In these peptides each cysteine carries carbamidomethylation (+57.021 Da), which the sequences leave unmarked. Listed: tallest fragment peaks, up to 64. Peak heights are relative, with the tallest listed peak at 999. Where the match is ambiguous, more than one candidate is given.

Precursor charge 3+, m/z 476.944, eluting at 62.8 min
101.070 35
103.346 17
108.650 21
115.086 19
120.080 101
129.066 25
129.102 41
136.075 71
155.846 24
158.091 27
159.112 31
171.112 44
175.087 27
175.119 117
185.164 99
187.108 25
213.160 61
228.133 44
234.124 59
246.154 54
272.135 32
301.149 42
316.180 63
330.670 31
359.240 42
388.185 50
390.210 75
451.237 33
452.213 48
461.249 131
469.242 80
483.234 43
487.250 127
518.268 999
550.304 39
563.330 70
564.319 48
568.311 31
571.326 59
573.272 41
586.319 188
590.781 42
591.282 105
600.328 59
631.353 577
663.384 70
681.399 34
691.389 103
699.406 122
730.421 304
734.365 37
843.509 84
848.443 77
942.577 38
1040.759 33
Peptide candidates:
#1 VSTAQVLVIGATNR (prob. 99%)
Chemical formula: C61H109N19O20 | Calculated mass: 1427.8096 Da | Share of listed intensity explained: 71% | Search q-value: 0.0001 | From protein: Inactive ATP-dependent zinc metalloprotease FTSHI 4 (KIW84_051984, A0A9D4WMH4) | Organism: Pisum sativum | Neutral mass: 1427.810 Da
Ion assignments: 101.070 is imm(Q), 129.066 is internal GA, 158.091 is y1-NH3, 159.112 is a2, 171.112 is internal IG, 175.119 is y1, 185.164 is internal VL-CO, 187.108 is b2, 213.160 is internal VL, 228.133 is internal QV, 272.135 is y2-NH3, 301.149 is internal TAQ, 316.180 is y6²⁺, 388.185 is internal STAQ, 390.210 is y3, 461.249 is y4, 469.242 is b5-H2O, 487.250 is b5, 518.268 is y5, 568.311 is b6-H2O, 586.319 is b6, 631.353 is y6, 681.399 is b7-H2O, 699.406 is b7, 730.421 is y7, 843.509 is y8, 942.577 is y9

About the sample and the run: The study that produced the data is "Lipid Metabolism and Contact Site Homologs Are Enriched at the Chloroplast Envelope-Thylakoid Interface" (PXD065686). Source organism: Lathyrus oleraceus. The sample: material: chloroplast membrane fraction; extract: sucrose gradient membrane fraction, in-gel tryptic digest. Enzyme used for proteolysis: trypsin. Recorded on Orbitrap Eclipse.